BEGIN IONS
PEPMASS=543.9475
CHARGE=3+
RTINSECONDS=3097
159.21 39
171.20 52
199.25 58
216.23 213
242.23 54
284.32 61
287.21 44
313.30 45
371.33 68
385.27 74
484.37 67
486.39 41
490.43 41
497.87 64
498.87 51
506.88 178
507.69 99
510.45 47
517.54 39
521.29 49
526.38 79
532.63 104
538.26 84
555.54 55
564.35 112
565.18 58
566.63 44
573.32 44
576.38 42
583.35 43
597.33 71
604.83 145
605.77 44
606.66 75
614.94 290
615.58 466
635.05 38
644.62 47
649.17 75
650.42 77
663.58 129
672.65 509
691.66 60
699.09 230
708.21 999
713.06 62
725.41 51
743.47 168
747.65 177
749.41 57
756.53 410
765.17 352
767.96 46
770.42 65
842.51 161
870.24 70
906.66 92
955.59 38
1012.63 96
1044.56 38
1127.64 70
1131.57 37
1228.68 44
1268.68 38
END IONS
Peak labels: 216.23 b2, 284.32 y2, 287.21 b3, 371.33 y3, 385.27 b4-NH3, 484.37 y4, 506.88 y9++, 538.26 parent-H2O+++, 564.35 y10++, 597.33 y5-H2O, 614.94 y11++, 663.58 y12-H2O++, 672.65 y12++, 699.09 y13-H2O++, 708.21 y13++, 725.41 y6-H2O, 743.47 y6, 765.17 y14++, 770.42 b8-H2O, 842.51 y7, 955.59 y8, 1012.63 y9, 1127.64 y10, 1228.68 y11
Top hit: TNADTDGLVKMLSHK - 99%
Mods: none
Molecular formula: C68H116N20O24S
Theoretical neutral mass: 1628.8192 Da
Precursor mass error: +0.9 ppm
Intensity explained: 57%
Backbone bonds with an ion: 12 of 14
From protein: Dihydrolipoyl dehydrogenase (DLD, A0A6J0SFW3)
Protein positions: 430-444
Species: Pogona vitticeps
Neutral mass: 1628.821 Da

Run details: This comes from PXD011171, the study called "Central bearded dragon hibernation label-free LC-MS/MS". The analysed material came from Pogona vitticeps. The proteins had been digested by trypsin. For these measurements the instrument was Orbitrap Fusion Lumos. The fragment scans are low resolution (about ±0.5 m/z).